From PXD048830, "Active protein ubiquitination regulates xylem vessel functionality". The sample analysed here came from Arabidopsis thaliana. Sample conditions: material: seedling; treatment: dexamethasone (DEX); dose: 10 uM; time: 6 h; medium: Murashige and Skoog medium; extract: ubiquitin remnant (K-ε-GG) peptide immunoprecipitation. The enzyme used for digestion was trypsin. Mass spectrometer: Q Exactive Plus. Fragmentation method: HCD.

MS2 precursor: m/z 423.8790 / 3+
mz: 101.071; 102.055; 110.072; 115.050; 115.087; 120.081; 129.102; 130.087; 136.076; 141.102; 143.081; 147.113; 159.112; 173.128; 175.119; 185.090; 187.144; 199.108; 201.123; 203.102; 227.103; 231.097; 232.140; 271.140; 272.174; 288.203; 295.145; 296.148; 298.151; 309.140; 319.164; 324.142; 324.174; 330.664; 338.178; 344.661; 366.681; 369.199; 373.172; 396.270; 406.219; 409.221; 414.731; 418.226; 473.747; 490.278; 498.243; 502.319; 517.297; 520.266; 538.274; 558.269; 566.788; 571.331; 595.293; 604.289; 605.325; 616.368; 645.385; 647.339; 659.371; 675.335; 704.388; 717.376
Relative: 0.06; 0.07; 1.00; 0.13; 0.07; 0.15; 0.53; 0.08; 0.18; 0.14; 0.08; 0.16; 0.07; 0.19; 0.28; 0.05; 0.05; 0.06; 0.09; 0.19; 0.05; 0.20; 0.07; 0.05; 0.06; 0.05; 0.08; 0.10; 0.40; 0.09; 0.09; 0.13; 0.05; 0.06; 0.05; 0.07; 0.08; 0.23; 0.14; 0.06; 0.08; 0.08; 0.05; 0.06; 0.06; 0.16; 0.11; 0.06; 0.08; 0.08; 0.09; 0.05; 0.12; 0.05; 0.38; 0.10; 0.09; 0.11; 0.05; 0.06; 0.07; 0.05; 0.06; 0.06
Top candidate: HWLTHPEHGR
Reliability: 99%
Modified residues: none
Elemental formula: C57H80N20O14
Matched intensity: 44%
Bond coverage: 8 of 9
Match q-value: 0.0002
Neutral mass: 1268.615 Da
Ions assigned: 175.12 (y1) | 232.14 (y2) | 369.20 (y3) | 498.24 (y4) | 595.29 (y5) | 298.15 (y5++) | 366.68 (y6++) | 473.75 (y8++) | 566.79 (y9++) | 324.14 (b2) | 538.27 (b4) | 675.34 (b5) | 558.27 (y9-NH3++) | 520.27 (b4-H2O) | 296.15 (a2) | 647.34 (a5) | 199.11 (internal PE-CO) | 227.10 (internal PE) | 102.06 (immonium E) | 110.07 (immonium H)